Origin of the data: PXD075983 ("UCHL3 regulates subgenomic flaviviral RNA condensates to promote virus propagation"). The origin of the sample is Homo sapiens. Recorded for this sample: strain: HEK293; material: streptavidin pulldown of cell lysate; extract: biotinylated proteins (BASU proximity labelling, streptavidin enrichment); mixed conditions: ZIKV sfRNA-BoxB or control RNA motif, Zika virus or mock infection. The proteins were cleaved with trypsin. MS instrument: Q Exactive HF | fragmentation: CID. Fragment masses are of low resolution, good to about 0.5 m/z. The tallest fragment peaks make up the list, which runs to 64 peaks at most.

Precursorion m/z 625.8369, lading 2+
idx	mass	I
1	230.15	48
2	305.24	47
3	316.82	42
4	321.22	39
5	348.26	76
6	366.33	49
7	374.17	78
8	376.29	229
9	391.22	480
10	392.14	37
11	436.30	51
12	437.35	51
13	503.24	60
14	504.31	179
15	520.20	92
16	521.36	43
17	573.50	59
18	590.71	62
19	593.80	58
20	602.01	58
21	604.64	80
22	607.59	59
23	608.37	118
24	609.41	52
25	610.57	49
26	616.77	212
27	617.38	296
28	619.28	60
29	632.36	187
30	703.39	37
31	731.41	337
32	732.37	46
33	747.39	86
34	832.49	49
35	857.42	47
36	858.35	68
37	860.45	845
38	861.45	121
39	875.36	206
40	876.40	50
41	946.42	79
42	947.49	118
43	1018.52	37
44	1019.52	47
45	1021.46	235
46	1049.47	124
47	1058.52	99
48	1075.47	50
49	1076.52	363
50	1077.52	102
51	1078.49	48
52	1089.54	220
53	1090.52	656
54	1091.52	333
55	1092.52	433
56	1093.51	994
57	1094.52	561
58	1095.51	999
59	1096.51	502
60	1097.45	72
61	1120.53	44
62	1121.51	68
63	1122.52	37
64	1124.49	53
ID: (tmtpro)-AQQVESER
Confidence: almost certain
PTMs: a TMTpro tag on the N-terminus
Precursor mass error: +0.4 ppm
Matched intensity: 38%
Cleavages seen: 7 of 7
Organism: Homo sapiens
Explained peaks: 391.22 y3, 520.20 y4, 619.28 y5, 747.39 y6, 875.36 y7, 376.29 b1, 504.31 b2, 632.36 b3, 731.41 b4, 860.45 b5, 947.49 b6, 1076.52 b7, 503.24 y4-NH3, 857.42 y7-H2O, 858.35 y7-NH3, 1058.52 b7-H2O, 348.26 a1, 703.39 a4, 832.49 a5, 616.77 parent-H2O 2+, 392.14 y3 isotope, 521.36 y4 isotope, 732.37 b4 isotope, 861.45 b5 isotope, 876.40 y7 isotope, 1077.52 b7 isotope